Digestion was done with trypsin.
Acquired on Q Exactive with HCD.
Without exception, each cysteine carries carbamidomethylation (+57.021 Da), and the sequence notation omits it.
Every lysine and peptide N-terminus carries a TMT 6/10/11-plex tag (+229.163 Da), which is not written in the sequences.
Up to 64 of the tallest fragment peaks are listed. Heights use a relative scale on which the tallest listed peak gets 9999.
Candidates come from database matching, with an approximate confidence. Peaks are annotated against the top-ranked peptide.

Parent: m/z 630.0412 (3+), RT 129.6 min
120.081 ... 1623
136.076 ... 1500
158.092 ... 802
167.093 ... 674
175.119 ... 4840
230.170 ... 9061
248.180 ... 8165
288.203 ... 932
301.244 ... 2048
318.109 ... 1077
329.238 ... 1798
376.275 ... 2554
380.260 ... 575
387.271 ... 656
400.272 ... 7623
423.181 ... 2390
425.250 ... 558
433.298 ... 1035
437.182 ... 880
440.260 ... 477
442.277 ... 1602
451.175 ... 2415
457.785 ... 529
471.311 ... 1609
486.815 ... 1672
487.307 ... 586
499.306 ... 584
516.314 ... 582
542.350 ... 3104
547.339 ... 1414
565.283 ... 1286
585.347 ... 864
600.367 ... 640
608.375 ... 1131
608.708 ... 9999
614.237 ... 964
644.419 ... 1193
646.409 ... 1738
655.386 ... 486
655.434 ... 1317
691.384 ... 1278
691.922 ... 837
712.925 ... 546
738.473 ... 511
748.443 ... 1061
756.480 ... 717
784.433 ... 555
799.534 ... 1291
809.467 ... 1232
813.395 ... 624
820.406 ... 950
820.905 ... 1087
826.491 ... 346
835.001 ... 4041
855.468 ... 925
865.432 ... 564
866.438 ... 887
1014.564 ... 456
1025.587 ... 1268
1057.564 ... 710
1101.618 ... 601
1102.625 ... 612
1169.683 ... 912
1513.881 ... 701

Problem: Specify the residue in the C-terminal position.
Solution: Arginine (R).

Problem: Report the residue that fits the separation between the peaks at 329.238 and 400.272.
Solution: The observed gap, 71.034, agrees with the residue mass of alanine (A), 71.037.

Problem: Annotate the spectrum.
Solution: 175.119 -> y1 | 442.277 -> y4 | 799.534 -> y5 | 457.785 -> y6^2 | 329.238 -> b1 | 400.272 -> b2 | 471.311 -> b3 | 542.350 -> b4 | 655.434 -> b5 | 756.480 -> b6 | 158.092 -> y1-NH3 | 425.250 -> y4-NH3 | 1169.683 -> y9-CH4SO | 738.473 -> b6-H2O | 1025.587 -> b9-CH4SO | 301.244 -> a1 | 608.708 -> prec-CH4SO^3 | 230.170 -> cleaved tag

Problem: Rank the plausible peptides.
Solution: VAAALTAM[Oxidation]DKPLGR (confident)